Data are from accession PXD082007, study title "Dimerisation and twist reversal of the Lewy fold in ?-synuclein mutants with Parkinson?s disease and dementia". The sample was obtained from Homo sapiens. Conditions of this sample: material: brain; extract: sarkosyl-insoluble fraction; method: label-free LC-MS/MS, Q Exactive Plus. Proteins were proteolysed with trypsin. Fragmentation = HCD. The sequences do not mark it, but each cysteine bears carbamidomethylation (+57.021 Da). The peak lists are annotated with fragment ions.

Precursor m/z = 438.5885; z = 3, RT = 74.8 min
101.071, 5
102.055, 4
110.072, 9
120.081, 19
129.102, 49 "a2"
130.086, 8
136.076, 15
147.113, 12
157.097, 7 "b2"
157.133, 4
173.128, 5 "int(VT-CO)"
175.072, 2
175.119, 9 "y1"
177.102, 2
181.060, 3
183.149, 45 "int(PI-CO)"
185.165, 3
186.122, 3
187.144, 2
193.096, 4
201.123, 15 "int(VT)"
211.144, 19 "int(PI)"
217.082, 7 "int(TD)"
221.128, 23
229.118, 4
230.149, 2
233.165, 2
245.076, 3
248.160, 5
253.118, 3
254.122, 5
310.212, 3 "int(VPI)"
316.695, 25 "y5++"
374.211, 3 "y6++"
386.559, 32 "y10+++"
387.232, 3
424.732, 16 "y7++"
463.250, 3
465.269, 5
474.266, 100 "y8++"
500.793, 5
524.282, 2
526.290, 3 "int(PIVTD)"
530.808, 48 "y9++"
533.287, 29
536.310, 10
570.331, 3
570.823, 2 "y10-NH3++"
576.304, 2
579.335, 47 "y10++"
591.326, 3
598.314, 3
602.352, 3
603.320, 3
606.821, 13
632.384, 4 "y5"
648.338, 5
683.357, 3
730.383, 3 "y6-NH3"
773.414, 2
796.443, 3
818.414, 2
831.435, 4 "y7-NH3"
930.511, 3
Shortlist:
  GVPIVTDSTLRR, 0.99
Formula: C56H100N18O18 | Explained intensity: 65% | Cleavages seen: 7 of 11 | Protein match: Syntaxin-binding protein 1 (STXBP1, P61764) | Measured neutral mass: 1312.744 Da